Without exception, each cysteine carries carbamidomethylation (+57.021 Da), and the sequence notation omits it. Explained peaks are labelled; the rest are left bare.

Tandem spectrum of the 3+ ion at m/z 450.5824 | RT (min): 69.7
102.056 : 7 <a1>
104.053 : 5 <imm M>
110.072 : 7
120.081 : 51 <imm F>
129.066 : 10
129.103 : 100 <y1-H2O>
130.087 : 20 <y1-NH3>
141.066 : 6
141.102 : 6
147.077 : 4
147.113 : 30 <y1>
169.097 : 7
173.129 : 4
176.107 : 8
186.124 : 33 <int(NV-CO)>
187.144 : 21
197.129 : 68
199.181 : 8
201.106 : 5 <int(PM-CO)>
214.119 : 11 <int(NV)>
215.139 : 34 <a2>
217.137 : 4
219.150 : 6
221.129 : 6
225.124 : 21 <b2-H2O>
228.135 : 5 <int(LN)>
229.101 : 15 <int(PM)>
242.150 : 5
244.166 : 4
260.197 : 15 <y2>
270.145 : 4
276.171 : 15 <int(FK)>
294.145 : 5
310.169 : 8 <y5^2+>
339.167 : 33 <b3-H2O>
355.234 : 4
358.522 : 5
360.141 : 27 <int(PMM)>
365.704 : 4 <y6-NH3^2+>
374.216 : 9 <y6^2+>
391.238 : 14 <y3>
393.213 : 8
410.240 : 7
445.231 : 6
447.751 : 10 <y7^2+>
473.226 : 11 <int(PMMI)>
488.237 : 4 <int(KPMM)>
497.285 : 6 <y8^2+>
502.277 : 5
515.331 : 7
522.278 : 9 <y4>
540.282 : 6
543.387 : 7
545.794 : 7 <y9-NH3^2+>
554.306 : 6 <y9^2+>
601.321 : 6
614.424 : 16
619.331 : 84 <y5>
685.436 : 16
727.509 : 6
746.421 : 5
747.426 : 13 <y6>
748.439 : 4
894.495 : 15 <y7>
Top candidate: ELNVFKPMMIK
Match confidence: 0.99
Modifications: none
Molecular formula: C62H104N14O15S2
Precursor error: +0.5 ppm
Explained intensity: 68%
Cleavages seen: 9 of 10
Source protein: Fumarate hydratase, mitochondrial (FH, P07954)
Location: 404-414
Observed mass: 1348.725 Da
Order taken from the database: E1-L2

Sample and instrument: Origin (species): Homo sapiens. Conditions of this sample: material: bladder tissue; method: LC-MS/MS, Q Exactive HF. The fragmentation method was HCD.